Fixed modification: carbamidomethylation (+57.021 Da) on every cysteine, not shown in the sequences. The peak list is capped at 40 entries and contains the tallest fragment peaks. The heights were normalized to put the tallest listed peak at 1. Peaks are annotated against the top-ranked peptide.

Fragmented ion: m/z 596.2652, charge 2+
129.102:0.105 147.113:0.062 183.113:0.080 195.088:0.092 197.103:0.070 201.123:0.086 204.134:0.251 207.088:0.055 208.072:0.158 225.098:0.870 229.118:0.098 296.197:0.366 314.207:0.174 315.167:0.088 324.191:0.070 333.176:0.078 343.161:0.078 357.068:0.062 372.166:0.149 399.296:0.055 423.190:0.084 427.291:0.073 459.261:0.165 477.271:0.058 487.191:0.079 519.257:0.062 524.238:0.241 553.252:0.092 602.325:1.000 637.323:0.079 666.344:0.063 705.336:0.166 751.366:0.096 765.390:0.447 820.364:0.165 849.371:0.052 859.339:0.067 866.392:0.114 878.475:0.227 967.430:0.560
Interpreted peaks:
| m/z | ion |
|---|---|
| 147.113 | y(1) +K |
| 204.134 | y(2) +G |
| 333.176 | y(3) +E |
| 519.257 | y(4) +W |
| 705.336 | y(5) +W |
| 820.364 | y(6) +D |
| 967.430 | y(7) +F |
| 225.098 | b(2) +SH |
| 372.166 | b(3) +F |
| 487.191 | b(4) +D |
| 129.102 | y(1)-H2O |
| 315.167 | y(3)-H2O |
| 207.088 | b(2)-H2O |
| 197.103 | a(2) |
Possible sequences:
1) SHFDWWEGK: 0.99
Modified residues: none | Elemental formula: C57H70N14O15 | Calculated monoisotopic mass: 1190.5145 Da | Mass error: +1.1 ppm | Protein: SH3 domain-containing YSC84-like protein 1 (SH3YL1, Q96HL8) | Protein's organism: Homo sapiens | Measured neutral mass: 1190.516 Da

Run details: Origin (species): Homo sapiens. Method used for fragmentation: HCD.